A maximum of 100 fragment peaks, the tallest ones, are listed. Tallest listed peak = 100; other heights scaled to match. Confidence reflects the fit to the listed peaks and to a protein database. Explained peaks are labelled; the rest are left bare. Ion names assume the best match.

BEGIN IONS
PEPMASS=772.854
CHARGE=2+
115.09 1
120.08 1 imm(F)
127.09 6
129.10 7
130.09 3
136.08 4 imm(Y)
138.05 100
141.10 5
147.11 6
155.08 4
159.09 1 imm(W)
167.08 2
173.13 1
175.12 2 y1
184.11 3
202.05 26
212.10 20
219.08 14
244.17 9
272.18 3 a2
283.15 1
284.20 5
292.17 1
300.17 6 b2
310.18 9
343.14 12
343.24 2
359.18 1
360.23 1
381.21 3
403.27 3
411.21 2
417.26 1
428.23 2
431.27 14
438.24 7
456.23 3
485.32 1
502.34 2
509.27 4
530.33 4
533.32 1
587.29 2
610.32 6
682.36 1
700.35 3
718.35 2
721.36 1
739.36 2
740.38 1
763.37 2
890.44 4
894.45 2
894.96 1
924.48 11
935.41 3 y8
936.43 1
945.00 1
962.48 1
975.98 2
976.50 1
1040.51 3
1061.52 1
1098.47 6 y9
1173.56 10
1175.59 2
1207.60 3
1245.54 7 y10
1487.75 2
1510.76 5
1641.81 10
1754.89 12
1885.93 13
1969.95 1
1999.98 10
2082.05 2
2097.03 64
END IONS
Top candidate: IWFYGDDDTKER, probability 0.90
Calculated mass: 1543.6943 Da | Share of listed intensity explained: 7% | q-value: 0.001 | Source protein: Peptidase M16C associated domain-containing protein (LOC100836872, I1IEX5) | Protein positions: 325-336 | Organism: Brachypodium distachyon

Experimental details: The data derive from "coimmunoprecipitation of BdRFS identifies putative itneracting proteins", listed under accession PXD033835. The sample was sourced from Brachypodium distachyon. Sample conditions: material: leaf; health: healthy; extract: co-immunoprecipitation eluate, in-gel trypsin digest. The proteins had been digested by trypsin. Recorded on Q Exactive HF. Fragment m/z values are singly charged equivalents where a charge could be assigned, and as recorded otherwise.